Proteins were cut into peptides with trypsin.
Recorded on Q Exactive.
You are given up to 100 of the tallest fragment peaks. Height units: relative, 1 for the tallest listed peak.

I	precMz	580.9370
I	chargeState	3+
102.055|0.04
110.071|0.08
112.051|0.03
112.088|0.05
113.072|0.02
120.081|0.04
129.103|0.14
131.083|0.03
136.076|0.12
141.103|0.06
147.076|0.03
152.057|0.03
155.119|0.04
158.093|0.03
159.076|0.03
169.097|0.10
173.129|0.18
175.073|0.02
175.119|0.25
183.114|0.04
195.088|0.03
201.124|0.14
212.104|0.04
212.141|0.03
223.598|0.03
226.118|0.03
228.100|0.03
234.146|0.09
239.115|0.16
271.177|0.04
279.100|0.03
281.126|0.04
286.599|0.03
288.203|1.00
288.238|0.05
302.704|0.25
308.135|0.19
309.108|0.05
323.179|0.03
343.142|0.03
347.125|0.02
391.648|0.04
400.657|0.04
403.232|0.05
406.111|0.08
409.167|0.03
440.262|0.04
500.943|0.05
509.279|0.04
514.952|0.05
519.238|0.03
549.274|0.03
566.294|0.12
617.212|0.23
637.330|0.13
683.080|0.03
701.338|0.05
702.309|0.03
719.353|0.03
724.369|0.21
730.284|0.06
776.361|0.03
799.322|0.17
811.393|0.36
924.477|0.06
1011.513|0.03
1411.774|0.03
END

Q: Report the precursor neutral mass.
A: 1739.789 Da, which is the difference m/z − 1.00728 multiplied by 3.

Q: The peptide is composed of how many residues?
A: Its length is 15 residues.

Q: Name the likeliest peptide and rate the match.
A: THS(ph)PNISISSAYDLR
Posterior probability: 0.99
Competing matches: none

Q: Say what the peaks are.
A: {"imm H": 110.07, "imm R-NH3": 112.09, "int. SA-CO": 131.08, "imm Y": 136.08, "int. SS-CO": 147.08, "y1-NH3": 158.09, "int. SA": 159.08, "int. IS-CO": 173.13, "int. SS": 175.07, "y1": 175.12, "int. IS-H2O": 183.11, "int. IS": 201.12, "int. PN": 212.10, "b2": 239.12, "y2-NH3": 271.18, "int. YD": 279.10, "y2": 288.20, "b3-H3PO4": 308.14, "b5++": 309.11, "b7-NH3++": 400.66, "y3": 403.23, "b3": 406.11, "b7++": 409.17, "b5-H3PO4": 519.24, "y4-NH3": 549.27, "y4": 566.29, "b5": 617.21, "y5": 637.33, "b7-H3PO4": 719.35, "y6": 724.37, "b6": 730.28, "b7-H2O": 799.32, "y7": 811.39, "y8": 924.48, "y9": 1011.51}

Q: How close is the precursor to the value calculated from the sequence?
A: By calculation the m/z is 580.9366, which means an error of +0.7 ppm.

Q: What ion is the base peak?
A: At m/z 288.203 the ion is y2, which denotes the last 2 residues (LR), charge 1+.

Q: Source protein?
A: Annexin ANXC4 (NCU02139, Q7SE37), residues 244 to 258.